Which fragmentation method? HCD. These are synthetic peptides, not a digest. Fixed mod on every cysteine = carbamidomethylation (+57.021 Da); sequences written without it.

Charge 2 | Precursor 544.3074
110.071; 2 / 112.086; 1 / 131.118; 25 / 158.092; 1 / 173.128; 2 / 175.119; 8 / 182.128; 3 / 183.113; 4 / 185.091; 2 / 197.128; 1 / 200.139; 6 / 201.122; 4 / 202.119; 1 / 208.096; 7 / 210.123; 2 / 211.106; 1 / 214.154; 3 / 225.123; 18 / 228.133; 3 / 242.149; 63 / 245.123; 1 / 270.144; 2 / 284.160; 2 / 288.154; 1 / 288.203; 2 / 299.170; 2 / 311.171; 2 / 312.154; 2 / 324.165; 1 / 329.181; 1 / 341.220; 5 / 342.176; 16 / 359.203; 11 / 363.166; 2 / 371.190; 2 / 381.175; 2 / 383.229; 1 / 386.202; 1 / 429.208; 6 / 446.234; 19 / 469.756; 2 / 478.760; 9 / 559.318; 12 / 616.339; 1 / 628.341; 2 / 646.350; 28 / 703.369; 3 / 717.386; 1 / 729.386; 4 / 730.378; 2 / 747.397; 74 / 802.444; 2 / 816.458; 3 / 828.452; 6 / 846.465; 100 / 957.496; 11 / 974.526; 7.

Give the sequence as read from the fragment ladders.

Precursor m/z 544.3074, charge 2+, neutral mass 1086.600 Da.

With water plus a proton (19.018) as the starting point, the y ladder from the C-terminus reads:
y1 175.119: +156.101 = R
y3 359.203: +184.084 = perhaps P + S (order unknown)
y4 446.234: +87.031 = S
y5 559.318: +113.084 = L/I
y6 646.350: +87.032 = S
y7 747.397: +101.047 = T
y8 846.465: +99.068 = V
y9 974.526: +128.061 = Q
What is left from the last y ion to MH+: 113.08 = L/I

b ladder, starting at 1.007 for a proton, read from the N-terminus:
b2 242.149: +241.142 = perhaps L/I + Q (order unknown)
b3 341.220: +99.071 = V

Partial sequence: LQVTSLS(184.084 Da)R. L stands for leucine or isoleucine, which have the same mass.

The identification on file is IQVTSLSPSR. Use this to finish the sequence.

PS weighs 184.085, for the gap of 184.084.
The peptide's calculated mass is 1086.603 Da.

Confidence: confident, 99%
Annotation:
112.086 → imm(R-NH3)
158.092 → y1-NH3
173.128 → int(VT-CO)
175.119 → y1
183.113 → int(VT-H2O)
185.091 → int(SP)
200.139 → int(QV-CO)
201.122 → int(VT)
214.154 → a2
225.123 → b2-NH3
228.133 → int(QV)
242.149 → b2
245.123 → y2-NH3
270.144 → int(VTS-H2O)
288.154 → int(VTS)
311.171 → int(QVT-H2O)
329.181 → int(QVT)
341.220 → b3
342.176 → y3-NH3
359.203 → y3
429.208 → y4-NH3
446.234 → y4
478.760 → y9-H2O²⁺
559.318 → y5
628.341 → y6-H2O
646.350 → y6
729.386 → y7-H2O
747.397 → y7
828.452 → y8-H2O
846.465 → y8
957.496 → y9-NH3
974.526 → y9